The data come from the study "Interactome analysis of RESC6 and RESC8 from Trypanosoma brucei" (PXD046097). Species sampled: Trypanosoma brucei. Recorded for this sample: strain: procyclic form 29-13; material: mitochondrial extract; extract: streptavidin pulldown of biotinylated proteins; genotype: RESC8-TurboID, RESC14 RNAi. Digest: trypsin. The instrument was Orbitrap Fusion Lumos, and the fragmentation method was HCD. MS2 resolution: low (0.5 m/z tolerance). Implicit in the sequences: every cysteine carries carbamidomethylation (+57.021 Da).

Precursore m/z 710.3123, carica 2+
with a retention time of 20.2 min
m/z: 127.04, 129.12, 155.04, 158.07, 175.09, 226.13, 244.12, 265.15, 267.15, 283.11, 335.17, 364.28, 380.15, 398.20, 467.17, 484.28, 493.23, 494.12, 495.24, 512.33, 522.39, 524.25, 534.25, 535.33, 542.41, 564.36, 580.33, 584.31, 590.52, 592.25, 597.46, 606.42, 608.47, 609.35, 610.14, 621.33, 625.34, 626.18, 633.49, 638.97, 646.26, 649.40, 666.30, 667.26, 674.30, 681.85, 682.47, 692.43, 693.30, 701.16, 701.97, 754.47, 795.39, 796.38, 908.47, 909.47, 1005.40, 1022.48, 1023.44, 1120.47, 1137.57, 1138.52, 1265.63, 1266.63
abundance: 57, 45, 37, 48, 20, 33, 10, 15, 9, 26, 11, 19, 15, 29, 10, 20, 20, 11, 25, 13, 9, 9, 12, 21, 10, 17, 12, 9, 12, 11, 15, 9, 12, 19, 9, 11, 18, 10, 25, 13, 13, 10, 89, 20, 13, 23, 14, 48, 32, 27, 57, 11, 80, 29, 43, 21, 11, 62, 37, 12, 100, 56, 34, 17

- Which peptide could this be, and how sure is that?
  GPKDNLEGNCCR (prob. 99%)

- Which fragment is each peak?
  175.09: y1 | 335.17: y2 | 609.35: y4 | 666.30: y5 | 795.39: y6 | 908.47: y7 | 1022.48: y8 | 1137.57: y9 | 1265.63: y10 | 633.49: y10(2+) | 681.85: y11(2+) | 155.04: b2 | 283.11: b3 | 512.33: b5 | 625.34: b6 | 754.47: b7 | 592.25: y4-NH3 | 1005.40: y8-NH3 | 1120.47: y9-NH3 | 265.15: b3-H2O | 127.04: a2 | 484.28: a5 | 398.20: b4 or y6(2+) | 495.24: y3 or b5-NH3 | 626.18: b6 isotope | 667.26: y5 isotope | 796.38: y6 isotope | 909.47: y7 isotope | 1023.44: y8 isotope | 1138.52: y9 isotope | 1266.63: y10 isotope

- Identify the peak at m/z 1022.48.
  The peak at m/z 1022.48 is y8: the last 8 residues (NLEGNCCR), charge 1+.

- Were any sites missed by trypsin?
  1, located after K3.